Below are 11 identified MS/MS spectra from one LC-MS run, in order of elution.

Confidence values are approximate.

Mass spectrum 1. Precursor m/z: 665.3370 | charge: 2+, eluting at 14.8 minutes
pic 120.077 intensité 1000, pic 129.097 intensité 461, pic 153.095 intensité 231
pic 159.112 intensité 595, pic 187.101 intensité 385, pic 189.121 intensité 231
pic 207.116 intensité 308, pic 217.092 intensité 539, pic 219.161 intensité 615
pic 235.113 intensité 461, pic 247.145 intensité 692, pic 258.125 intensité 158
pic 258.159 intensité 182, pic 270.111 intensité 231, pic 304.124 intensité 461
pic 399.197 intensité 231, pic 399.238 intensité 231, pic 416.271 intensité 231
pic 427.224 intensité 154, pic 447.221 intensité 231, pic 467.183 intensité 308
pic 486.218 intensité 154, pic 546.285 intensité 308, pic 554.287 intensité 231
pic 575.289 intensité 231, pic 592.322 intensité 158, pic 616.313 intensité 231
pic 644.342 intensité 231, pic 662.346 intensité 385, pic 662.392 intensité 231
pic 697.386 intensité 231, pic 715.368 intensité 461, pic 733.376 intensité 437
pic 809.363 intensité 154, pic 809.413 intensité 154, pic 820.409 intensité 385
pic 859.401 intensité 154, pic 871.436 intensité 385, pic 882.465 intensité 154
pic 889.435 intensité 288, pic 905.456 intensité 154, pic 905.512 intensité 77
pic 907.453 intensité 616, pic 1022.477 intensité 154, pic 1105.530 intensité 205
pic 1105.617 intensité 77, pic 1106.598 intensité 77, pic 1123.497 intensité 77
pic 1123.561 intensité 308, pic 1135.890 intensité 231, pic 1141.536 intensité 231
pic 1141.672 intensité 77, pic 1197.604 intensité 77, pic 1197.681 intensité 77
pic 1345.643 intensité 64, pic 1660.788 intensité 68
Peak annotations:
mz,ion
189.121,y2
662.346,b6
733.376,b7
820.409,b8
907.453,b9
1141.536,b11
258.159,b2-H2O
644.342,b6-H2O
715.368,b7-H2O
889.435,b9-H2O
120.077,immonium F
Sequence: KFVESAASSFSVA (0.90)

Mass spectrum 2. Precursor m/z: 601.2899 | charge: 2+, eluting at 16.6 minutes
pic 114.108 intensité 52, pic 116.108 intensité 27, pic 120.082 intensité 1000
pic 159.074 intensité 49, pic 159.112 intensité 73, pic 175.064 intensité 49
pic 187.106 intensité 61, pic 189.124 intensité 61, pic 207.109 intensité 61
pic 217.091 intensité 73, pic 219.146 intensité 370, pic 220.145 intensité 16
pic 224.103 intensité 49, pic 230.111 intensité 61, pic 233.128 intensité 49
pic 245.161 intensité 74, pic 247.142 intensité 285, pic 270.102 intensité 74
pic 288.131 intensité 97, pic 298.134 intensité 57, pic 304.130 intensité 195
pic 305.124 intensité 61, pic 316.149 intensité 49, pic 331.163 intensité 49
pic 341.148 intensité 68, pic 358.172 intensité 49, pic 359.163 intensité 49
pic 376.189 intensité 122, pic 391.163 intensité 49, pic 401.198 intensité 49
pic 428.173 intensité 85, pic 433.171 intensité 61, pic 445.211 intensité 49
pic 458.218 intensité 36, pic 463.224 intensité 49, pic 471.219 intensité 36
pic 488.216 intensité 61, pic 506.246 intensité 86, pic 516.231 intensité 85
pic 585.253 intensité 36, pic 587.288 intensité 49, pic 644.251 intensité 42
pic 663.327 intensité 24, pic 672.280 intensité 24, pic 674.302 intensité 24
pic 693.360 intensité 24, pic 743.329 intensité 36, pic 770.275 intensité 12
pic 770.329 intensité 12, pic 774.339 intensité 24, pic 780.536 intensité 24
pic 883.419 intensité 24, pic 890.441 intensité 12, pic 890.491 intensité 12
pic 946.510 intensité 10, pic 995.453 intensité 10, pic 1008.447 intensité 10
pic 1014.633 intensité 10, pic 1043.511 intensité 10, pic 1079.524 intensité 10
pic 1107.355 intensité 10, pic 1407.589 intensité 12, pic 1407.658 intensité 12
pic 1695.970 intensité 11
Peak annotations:
mz,ion
189.124,y2
247.142,b2
376.189,b3
463.224,b4
358.172,b3-H2O
445.211,b4-H2O
516.231,b5-H2O
587.288,b6-H2O
674.302,b7-H2O
995.453,b10-H2O
219.146,a2
159.074,internal-SA
159.112,internal-SV-CO
187.106,internal-SV
230.111,internal-SAA
316.149,internal-VES
120.082,immonium F
220.145,a2 isotope
Sequence: FVESAASSFSVA (0.90)

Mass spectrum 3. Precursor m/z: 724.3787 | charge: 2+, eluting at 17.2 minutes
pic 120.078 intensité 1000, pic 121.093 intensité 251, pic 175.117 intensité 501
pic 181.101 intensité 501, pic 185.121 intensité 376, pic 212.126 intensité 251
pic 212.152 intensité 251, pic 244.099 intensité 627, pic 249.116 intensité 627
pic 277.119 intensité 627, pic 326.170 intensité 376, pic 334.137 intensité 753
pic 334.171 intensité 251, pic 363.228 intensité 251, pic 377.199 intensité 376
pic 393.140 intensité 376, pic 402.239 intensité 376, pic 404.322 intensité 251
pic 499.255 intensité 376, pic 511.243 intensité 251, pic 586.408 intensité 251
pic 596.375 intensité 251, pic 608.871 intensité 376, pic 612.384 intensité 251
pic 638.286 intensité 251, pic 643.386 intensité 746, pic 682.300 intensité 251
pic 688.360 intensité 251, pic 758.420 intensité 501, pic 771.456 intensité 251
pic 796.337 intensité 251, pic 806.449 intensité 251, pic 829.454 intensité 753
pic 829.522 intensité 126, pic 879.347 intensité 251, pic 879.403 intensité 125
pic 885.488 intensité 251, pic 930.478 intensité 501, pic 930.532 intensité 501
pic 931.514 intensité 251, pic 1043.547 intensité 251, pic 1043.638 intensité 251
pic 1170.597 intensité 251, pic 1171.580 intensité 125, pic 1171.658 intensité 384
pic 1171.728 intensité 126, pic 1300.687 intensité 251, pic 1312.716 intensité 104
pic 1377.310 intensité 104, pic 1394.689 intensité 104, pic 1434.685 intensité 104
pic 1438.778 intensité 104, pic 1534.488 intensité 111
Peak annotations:
mz,ion
175.117,y1
402.239,y3
643.386,y5
758.420,y6
829.454,y7
930.478,y8
1043.547,y9
1171.658,y11
1300.687,y12
277.119,b2
334.137,b3
120.078,a1
249.116,a2
Sequence: FEGALTADQLVQR (0.99)

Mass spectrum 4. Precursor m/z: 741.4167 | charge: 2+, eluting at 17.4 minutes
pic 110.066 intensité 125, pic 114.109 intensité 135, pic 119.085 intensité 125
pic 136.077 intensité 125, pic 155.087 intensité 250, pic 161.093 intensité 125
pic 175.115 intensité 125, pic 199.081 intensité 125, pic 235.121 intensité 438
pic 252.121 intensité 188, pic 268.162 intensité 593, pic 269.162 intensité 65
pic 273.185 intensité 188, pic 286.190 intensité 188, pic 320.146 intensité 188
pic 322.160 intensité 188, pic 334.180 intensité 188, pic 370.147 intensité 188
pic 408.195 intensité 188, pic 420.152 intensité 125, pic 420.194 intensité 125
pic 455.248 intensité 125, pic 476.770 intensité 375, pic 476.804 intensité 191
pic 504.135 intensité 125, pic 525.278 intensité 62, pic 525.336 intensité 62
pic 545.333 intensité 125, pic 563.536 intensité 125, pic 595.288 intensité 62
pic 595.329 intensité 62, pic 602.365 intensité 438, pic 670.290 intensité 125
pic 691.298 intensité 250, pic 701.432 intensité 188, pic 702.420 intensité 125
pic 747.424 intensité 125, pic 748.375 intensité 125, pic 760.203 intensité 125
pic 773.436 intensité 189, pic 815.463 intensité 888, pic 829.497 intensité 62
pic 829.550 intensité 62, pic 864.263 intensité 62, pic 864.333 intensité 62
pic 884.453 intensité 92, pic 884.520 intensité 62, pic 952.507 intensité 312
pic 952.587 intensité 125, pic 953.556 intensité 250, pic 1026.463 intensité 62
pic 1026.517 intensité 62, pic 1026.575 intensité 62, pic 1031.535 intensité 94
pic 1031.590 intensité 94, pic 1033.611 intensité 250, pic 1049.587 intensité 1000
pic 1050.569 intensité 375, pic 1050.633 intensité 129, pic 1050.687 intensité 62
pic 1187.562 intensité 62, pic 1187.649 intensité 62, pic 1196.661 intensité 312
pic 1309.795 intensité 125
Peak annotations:
mz,ion
175.115,y1
545.333,y5
602.365,y6
701.432,y7
815.463,y8
952.507,y9
476.770,y9++
1049.587,y10
525.278,y10++
1196.661,y11
1050.569,b10
1031.590,y10-H2O
155.087,b2-H2O
268.162,b3-H2O
595.329,b12-NH3++
235.121,internal-PH
408.195,internal-HNVG
269.162,b3-H2O isotope
Sequence: ATIFPHNVGLGVTR (0.99)

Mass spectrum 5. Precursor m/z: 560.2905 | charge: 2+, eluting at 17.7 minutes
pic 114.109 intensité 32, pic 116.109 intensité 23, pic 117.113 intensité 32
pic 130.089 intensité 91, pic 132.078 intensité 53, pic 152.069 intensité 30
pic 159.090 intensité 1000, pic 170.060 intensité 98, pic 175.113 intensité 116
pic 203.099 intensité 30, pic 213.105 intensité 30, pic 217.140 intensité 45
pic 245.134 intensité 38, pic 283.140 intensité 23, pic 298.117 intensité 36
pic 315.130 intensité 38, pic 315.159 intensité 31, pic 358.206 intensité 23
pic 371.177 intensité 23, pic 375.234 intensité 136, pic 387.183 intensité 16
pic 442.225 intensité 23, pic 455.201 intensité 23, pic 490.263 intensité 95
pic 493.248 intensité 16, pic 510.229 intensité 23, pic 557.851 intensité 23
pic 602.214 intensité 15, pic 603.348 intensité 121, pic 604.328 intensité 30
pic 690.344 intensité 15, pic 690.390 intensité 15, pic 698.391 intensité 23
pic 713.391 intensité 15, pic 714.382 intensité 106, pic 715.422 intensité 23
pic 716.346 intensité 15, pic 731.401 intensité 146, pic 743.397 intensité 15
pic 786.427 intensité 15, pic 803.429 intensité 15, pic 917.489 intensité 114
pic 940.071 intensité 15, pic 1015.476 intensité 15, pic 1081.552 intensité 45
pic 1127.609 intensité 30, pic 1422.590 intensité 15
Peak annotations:
mz,ion
175.113,y1
375.234,y3
490.263,y4
603.348,y5
731.401,y6
917.489,y7
203.099,b2
245.134,y2-NH3
358.206,y3-NH3
713.391,y6-H2O
714.382,y6-NH3
371.177,b3-H2O
159.090,immonium W
Sequence: TTWQIDISR (0.99)

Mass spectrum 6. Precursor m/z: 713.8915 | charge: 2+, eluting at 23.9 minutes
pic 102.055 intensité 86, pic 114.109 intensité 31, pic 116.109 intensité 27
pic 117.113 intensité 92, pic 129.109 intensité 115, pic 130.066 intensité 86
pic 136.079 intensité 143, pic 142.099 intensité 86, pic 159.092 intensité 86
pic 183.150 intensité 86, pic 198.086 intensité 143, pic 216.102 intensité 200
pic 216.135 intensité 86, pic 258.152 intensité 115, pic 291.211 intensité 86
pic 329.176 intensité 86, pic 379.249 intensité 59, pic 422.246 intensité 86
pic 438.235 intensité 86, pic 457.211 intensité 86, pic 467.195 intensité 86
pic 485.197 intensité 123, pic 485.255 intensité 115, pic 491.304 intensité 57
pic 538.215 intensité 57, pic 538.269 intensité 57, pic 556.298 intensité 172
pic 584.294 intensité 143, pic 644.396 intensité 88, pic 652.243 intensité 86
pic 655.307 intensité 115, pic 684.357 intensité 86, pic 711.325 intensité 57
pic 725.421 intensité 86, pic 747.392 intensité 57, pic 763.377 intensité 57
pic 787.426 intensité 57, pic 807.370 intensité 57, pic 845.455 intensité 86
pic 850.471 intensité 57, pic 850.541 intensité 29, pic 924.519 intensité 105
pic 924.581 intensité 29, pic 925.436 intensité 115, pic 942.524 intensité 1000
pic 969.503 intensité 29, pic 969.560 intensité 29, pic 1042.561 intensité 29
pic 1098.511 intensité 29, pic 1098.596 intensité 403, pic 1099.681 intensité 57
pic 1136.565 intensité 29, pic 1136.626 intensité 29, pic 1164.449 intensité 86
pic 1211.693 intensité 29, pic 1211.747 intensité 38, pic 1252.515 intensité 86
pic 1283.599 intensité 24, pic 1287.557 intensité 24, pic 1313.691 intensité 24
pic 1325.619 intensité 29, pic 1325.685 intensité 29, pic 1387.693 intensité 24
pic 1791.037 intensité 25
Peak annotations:
mz,ion
644.396,y5
845.455,y8
942.524,y9
1098.596,y11
1211.693,y12
216.102,b2
329.176,b3
485.255,b5
969.503,b10
684.357,y6-NH3
924.519,y9-H2O
198.086,b2-H2O
159.092,immonium W
Sequence: NTIGVPSGGWVAIR (0.90)

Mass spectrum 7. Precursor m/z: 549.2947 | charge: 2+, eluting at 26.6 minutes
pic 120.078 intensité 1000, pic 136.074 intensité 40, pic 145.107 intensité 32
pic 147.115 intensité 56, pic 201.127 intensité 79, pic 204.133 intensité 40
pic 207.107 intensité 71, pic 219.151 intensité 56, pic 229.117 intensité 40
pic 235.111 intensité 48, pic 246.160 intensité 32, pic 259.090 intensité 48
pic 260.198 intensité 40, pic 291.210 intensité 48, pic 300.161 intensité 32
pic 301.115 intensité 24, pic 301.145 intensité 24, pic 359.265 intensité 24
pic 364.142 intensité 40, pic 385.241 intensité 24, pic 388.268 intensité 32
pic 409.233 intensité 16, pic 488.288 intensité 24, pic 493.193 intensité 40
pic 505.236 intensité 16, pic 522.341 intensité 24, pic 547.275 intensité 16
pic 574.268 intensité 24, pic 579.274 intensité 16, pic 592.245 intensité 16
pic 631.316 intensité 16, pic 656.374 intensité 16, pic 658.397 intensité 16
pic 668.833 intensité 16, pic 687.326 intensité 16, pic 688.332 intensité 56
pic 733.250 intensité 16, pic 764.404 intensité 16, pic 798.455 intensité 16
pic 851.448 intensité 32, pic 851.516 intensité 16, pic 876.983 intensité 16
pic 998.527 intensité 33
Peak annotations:
mz,ion
147.115,y1
260.198,y2
359.265,y3
764.404,y6
851.448,y7
998.527,y8
219.151,a2
Sequence: VFSFEEVIK (0.90)

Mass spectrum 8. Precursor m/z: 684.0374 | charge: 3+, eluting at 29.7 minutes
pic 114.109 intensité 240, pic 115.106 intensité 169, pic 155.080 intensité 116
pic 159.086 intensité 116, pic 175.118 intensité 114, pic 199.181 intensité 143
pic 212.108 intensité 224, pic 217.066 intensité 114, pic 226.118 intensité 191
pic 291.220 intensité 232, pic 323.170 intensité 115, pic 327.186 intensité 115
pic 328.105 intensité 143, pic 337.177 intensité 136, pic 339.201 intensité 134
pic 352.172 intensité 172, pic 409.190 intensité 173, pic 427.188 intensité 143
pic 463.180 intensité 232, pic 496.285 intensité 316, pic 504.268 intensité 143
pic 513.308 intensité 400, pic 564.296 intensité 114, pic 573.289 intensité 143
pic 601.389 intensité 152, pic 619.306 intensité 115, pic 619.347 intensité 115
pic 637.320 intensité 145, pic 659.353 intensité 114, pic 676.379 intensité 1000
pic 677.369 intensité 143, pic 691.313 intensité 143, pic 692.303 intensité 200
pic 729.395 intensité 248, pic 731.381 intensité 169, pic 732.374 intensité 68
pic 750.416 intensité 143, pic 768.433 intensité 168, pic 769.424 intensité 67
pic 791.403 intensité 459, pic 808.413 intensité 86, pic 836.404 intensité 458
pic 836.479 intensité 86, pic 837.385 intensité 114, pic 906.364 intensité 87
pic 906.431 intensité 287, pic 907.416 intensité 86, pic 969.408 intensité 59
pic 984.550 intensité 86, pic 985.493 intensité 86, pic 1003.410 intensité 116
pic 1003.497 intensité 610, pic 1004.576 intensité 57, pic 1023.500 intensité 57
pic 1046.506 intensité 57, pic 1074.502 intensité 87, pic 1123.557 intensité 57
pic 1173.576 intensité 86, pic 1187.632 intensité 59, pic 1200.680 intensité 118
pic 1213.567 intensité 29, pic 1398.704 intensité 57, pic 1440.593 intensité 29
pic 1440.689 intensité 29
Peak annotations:
mz,ion
175.118,y1
513.308,y4
676.379,y5
791.403,y6
906.431,y7
1003.497,y8
1074.502,y9
1187.632,y10
750.416,b9
496.285,y4-NH3
659.353,y5-NH3
985.493,y8-H2O
199.181,a2
339.201,internal-PQI
427.188,internal-PGGASG
Sequence: LLPGGASGPLLAPDDYPQIR (0.90)

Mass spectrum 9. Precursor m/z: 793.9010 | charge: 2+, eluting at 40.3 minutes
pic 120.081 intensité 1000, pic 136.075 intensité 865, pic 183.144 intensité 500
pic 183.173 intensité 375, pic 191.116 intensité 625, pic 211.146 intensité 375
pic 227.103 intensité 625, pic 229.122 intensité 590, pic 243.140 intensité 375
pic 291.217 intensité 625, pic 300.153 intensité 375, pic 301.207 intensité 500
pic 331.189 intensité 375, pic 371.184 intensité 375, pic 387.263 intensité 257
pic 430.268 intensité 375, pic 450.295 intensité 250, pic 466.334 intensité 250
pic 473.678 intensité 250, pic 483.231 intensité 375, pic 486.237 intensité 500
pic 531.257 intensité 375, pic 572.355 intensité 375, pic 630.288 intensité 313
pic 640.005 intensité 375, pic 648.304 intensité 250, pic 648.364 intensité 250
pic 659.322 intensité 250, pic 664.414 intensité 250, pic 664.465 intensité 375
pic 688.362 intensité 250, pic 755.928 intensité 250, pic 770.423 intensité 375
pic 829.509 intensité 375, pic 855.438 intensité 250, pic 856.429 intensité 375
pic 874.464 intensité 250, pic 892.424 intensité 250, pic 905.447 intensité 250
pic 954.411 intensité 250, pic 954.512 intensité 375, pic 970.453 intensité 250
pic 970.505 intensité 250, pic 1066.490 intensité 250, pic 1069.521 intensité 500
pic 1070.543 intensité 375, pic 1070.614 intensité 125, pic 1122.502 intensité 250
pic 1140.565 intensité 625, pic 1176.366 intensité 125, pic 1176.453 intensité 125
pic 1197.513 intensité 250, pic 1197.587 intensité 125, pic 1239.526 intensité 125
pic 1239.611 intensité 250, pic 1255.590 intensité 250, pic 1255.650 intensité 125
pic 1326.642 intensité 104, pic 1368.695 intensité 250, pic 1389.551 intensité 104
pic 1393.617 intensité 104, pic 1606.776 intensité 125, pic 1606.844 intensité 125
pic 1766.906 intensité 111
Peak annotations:
mz,ion
856.429,y7
970.453,y8
1069.521,y9
1140.565,y10
1255.590,y11
1368.695,y12
1066.490,b10
229.122,y2-NH3
191.116,a2
300.153,internal-LDA
120.081,immonium F
Sequence: AFLDAVNSFTQFAR (0.99)

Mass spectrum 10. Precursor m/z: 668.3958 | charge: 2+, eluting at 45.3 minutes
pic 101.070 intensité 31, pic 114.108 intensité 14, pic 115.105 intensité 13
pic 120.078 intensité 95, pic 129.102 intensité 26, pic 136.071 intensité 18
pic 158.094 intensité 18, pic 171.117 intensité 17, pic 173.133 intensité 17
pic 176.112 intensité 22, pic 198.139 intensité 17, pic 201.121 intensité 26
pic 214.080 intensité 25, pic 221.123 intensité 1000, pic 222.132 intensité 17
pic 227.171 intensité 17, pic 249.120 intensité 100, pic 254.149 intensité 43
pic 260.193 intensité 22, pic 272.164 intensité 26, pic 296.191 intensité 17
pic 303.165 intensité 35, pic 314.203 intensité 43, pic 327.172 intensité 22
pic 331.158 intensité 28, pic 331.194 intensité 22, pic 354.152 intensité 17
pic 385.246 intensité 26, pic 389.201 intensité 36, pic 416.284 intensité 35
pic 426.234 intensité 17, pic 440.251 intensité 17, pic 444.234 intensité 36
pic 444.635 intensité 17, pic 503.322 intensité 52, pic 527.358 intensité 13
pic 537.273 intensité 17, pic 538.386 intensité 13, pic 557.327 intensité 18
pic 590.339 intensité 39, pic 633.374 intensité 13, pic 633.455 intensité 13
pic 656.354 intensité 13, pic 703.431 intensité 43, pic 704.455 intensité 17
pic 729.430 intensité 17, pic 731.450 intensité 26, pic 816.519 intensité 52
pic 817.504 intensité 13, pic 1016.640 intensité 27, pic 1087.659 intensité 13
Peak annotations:
mz,ion
260.193,y2
416.284,y4
503.322,y5
590.339,y6
703.431,y7
816.519,y8
1016.640,y10
1087.659,y11
249.120,b2
633.374,b6
129.102,y1-H2O
221.123,a2
201.121,internal-SL
227.171,internal-LL
254.149,internal-ASL-H2O
272.164,internal-ASL
296.191,internal-SLL-H2O
314.203,internal-SLL
331.158,internal-SSGV
385.246,internal-ASLL
120.078,immonium F
Sequence: TFASLLISSGVLK (0.99)

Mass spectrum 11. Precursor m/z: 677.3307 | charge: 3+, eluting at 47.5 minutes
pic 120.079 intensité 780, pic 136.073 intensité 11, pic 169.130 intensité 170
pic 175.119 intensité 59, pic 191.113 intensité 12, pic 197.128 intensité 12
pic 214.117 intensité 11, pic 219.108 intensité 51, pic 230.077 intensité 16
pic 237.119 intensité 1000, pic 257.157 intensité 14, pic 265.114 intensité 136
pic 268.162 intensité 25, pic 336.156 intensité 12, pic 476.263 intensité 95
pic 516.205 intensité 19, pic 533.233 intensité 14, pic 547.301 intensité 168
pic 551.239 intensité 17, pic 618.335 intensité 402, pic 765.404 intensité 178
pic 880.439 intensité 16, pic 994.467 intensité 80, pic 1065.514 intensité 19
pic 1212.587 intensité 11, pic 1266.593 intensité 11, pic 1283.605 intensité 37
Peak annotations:
mz,ion
175.119,y1
476.263,y4
547.301,y5
618.335,y6
765.404,y7
880.439,y8
994.467,y9
1065.514,y10
1212.587,y11
1283.605,y12
265.114,b2
336.156,b3
551.239,b5
257.157,y2-NH3
1266.593,y12-NH3
533.233,b5-H2O
237.119,a2
169.130,internal-PV-CO
197.128,internal-PV
214.117,internal-AAA
219.108,internal-AF
230.077,internal-ND
268.162,internal-PVA
120.079,immonium F
136.073,immonium Y
Sequence: TYATNPVAFANDFAAAMVR (0.99)

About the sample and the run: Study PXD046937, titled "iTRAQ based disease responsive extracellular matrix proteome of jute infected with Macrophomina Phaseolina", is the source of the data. This one is from Corchorus olitorius. Sample details: run type: fraction series; material: seedling extracellular matrix; extract: CaCl2-extracted cell wall proteins; itraq mix: uninfected control (114), Macrophomina phaseolina infected 24 h (115), 48 h (116), 96 h (117); fraction: SCX fraction 8. Digestion of the proteins employed trypsin. The instrument was TripleTOF 6600.